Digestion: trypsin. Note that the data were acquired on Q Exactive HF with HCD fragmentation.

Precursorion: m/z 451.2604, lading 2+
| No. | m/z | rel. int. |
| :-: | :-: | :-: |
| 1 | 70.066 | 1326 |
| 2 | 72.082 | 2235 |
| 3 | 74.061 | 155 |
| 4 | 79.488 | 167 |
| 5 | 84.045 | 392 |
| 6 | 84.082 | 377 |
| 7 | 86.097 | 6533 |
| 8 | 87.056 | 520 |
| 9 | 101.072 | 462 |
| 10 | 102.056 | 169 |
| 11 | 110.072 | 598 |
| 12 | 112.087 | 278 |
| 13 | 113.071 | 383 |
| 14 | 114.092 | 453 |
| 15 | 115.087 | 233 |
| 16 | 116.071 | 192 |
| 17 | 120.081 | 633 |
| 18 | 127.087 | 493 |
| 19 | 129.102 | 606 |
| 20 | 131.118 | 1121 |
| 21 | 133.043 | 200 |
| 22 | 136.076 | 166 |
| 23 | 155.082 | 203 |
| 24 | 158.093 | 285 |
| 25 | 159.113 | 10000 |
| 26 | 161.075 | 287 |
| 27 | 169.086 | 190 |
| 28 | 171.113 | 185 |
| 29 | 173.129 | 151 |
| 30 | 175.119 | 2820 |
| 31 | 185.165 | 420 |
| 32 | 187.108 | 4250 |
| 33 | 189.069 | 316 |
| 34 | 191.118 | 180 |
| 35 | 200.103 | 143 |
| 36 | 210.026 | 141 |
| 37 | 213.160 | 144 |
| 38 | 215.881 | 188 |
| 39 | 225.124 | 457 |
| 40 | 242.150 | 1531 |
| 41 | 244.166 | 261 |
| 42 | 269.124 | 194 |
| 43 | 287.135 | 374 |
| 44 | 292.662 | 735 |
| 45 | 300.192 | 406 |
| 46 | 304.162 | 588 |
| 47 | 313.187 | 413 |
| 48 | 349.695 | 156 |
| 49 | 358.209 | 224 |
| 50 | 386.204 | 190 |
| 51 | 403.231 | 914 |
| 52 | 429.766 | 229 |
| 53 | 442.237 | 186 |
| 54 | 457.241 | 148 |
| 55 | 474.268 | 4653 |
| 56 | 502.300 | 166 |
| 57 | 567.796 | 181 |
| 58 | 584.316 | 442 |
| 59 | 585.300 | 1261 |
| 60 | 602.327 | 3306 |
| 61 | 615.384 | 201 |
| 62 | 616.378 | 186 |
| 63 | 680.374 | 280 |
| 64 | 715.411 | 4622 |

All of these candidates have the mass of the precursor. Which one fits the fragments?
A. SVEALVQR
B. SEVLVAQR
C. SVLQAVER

Answer: C

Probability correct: 99%
Identified fragments:
159.113,a2
86.097,immonium L/I
474.268,y4
715.411,y6
187.108,b2
602.327,y5
175.119,y1
72.082,immonium V
242.150,int. LQ
585.300,y5-NH3
403.231,y3
292.662,y5-H2O++
304.162,y2
101.072,immonium Q
584.316,y5-H2O
185.165,int. VL-CO
313.187,int. LQA
300.192,b3
84.045,immonium E-H2O
287.135,y2-NH3
158.093,y1-NH3
112.087,immonium R-NH3
358.209,y6++
386.204,y3-NH3
171.113,int. AV
102.056,immonium E
349.695,y6-NH3++
457.241,y4-NH3
213.160,int. VL
200.103,int. QA